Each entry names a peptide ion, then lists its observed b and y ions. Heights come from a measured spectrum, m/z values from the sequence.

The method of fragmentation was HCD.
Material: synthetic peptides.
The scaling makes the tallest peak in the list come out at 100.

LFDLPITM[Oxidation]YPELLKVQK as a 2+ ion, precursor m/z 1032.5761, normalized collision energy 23
147.113	1	y1
261.160	3	b2
275.171	8	y2
374.240	9	y3
376.187	32	b3
489.271	16	b4
502.335	9	y4
586.324	4	b5
615.419	4	y5
683.376	1	y11++
699.408	8	b6
728.503	3	y6
788.444	100	y13++
800.455	2	b7
844.986	47	y14++
902.500	16	y15++
947.491	6	b8
954.598	16	y8
959.523	9	b16++
976.034	3	y16++
1110.554	6	b9
1117.662	12	y9
1264.697	7	y10
1365.745	10	y11
1449.733	1	b12
1478.829	1	y12
1562.818	3	b13
1575.881	21	y13
1789.981	1	b15

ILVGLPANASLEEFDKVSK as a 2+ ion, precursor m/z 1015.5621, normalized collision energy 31
147.113	3	y1
227.175	54	b2
234.145	14	y2
326.244	7	b3
333.213	9	y3
383.265	100	b4
461.308	9	y4
496.349	23	b5
723.404	9	y6
767.891	64	y14++
824.433	8	y15++
852.446	9	y7
852.944	4	y16++
902.478	10	y17++
959.020	4	y18++
981.489	10	y8
1094.573	10	y9
1181.605	15	y10
1252.642	11	y11
1366.685	8	y12
1534.775	72	y14

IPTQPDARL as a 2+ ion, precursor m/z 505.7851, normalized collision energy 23
132.102	3	y1
211.144	6	b2
286.164	1	y5++
288.203	1	y2
312.192	3	b3
350.193	1	y6++
359.240	17	y3
400.717	3	y7++
440.250	13	b4
449.243	100	y8++
474.267	1	y4
537.303	1	b5
571.320	33	y5
652.330	11	b6
699.378	6	y6
800.426	16	y7
897.479	7	y8

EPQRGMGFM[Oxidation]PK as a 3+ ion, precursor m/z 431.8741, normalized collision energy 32
147.113	29	y1
244.166	100	y2
269.638	2	y4++
355.161	1	b3
391.201	21	y3
470.231	26	y8++
534.260	19	y9++
538.269	10	y4
574.255	2	b10++
582.786	2	y10++
595.291	65	y5
726.331	4	y6
783.353	3	y7

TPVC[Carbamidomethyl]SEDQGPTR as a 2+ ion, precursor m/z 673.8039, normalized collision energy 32
175.119	5	y1
199.108	31	b2
276.167	1	y2
298.176	22	b3
373.219	5	y3
430.241	14	y4
445.204	1	y8++
458.207	8	b4
525.219	9	y9++
545.239	2	b5
558.299	37	y5
574.754	4	y10++
623.280	45	y11++
673.326	16	y6
789.308	5	b7
802.369	14	y7
889.401	57	y8
917.367	1	b8
974.388	1	b9
1049.432	100	y9
1148.500	40	y10
1245.553	4	y11

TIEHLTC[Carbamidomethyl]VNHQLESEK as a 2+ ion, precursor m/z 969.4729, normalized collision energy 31
147.113	17	y1
215.139	22	b2
276.155	7	y2
344.182	8	b3
363.187	52	y3
481.241	91	b4
492.230	33	y4
594.325	55	b5
603.290	11	b10++
605.314	34	y5
622.290	5	y10++
667.320	28	b11++
695.372	20	b6
723.862	12	b12++
729.356	7	y12++
733.373	26	y6
788.383	21	b13++
797.886	58	y13++
831.899	6	b14++
855.403	12	b7
862.407	37	y14++
870.432	31	y7
896.420	7	b15++
918.949	6	y15++
954.471	11	b8
984.474	24	y8
1068.514	18	b9
1083.543	21	y9
1205.573	18	b10
1243.574	31	y10
1333.632	11	b11
1344.621	100	y11
1446.716	9	b12
1457.705	47	y12
1575.758	15	b13
1594.764	14	y13

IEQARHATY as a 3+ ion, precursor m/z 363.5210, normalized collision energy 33
182.081	100	y1
243.134	12	b2
283.129	51	y2
324.167	22	y5++
368.198	22	b6++
403.717	3	b7++
423.714	4	y7++
488.236	6	y8++
491.225	4	y4
598.331	23	b5
647.326	30	y5
718.363	58	y6
735.390	13	b6
846.422	8	y7

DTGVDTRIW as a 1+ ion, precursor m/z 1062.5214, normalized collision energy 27
474.282	1	y3
575.330	100	y4
690.357	2	y5
745.348	10	b7
846.447	2	y7
858.432	10	b8
947.495	65	y8

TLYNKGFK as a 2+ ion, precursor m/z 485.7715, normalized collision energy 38
147.113	64	y1
215.139	39	b2
294.181	13	y2
339.184	7	b6++
351.203	52	y3
378.706	10	y6++
435.248	12	y7++
479.298	36	y4
593.341	39	y5
756.404	100	y6